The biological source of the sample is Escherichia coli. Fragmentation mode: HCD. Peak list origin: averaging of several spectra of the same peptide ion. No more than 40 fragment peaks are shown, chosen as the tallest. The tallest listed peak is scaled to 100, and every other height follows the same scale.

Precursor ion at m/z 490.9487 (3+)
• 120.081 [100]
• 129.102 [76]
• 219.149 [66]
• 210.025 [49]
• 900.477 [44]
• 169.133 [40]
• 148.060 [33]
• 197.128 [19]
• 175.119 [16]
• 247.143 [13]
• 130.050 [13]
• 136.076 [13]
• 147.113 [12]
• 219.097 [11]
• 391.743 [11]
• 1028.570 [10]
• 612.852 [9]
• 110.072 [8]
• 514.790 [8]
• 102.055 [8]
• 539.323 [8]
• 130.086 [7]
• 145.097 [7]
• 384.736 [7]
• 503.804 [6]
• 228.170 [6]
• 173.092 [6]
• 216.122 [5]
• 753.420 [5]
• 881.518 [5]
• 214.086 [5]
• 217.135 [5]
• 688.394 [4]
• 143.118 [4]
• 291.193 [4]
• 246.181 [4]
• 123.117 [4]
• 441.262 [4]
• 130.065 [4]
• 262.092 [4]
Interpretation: VFPVKPLRESVAE
Posterior probability: 90%
Alternatives: none in contention
Mods: none
Bonds covered: 5 of 12
From protein: UPF0053 inner membrane protein YfjD (yfjD, P37908)
Residues: 416-428
Residues the ladder does not order: V1-F2, P3-V4, P6-V11
Fragment annotation:
148.060	y1
219.097	y2
900.477	y8
1028.570	y9
514.790	y9^2
612.852	y11^2
247.143	b2
130.050	y1-18
219.149	a2
169.133	internal-PV-28
197.128	internal-PV
228.170	internal-VK
102.055	imm(E)
120.081	imm(F)